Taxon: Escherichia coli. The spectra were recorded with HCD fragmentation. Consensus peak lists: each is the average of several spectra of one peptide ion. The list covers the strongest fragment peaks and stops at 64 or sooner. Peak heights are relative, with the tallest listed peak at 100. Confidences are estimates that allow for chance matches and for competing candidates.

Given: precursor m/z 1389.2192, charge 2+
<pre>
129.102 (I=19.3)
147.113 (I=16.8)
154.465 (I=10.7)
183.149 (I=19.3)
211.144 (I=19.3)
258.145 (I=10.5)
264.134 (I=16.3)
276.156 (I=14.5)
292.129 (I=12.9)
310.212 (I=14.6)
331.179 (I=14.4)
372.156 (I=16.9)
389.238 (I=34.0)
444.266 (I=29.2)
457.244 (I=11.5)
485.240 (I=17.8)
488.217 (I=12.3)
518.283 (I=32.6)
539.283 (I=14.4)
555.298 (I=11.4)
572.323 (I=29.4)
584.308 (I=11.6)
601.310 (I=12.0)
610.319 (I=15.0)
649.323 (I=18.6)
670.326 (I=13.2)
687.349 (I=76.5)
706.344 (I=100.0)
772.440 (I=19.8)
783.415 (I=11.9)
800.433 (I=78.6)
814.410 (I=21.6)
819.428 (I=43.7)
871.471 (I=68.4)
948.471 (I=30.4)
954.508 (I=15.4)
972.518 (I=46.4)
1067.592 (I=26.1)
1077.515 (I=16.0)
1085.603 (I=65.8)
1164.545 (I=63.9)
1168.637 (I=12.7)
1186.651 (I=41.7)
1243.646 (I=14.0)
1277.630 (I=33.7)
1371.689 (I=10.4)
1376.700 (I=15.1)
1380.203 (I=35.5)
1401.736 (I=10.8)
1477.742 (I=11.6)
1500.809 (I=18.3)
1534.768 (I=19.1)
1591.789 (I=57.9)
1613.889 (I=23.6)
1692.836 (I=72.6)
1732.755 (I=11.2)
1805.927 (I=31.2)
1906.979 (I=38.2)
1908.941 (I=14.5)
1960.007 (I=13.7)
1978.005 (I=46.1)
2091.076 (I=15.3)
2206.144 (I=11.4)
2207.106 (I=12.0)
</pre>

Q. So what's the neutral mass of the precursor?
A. 2776.424 Da, calculated as (m/z − 1.00728) × 2.

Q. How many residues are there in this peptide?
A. Its length is 26 residues.

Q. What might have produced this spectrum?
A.
* KAMLQDIATLTGGTVISEEIGMELEK (secure, 99%)

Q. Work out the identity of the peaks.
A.
y1-H2O	129.102
y1	147.113
y2-H2O	258.145
y2	276.156
b3	331.179
y3	389.238
b4	444.266
internal MLQD	488.217
y4	518.283
b5-NH3	555.298
b5	572.323
y5	649.323
b6-NH3	670.326
b6	687.349
y6	706.344
a7	772.440
b7	800.433
y7	819.428
b8	871.471
y8	948.471
b9-H2O	954.508
b9	972.518
b10-H2O	1067.592
y9	1077.515
b10	1085.603
y10	1164.545
b11-H2O	1168.637
b11	1186.651
y11	1277.630
y12	1376.700
precursor-H2O^2+	1380.203
b14	1401.736
y13	1477.742
b15	1500.809
y14	1534.768
y15	1591.789
b16	1613.889
y16	1692.836
y17	1805.927
y18	1906.979
y19-H2O	1960.007
y19	1978.005
y20	2091.076

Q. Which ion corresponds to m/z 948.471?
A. Ion y8 is the peak at m/z 948.471: the last 8 residues (EIGMELEK), charge 1+.

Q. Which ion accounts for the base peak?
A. The ion y6 gives the peak at m/z 706.344; it corresponds to the last 6 residues (GMELEK), charge 1+.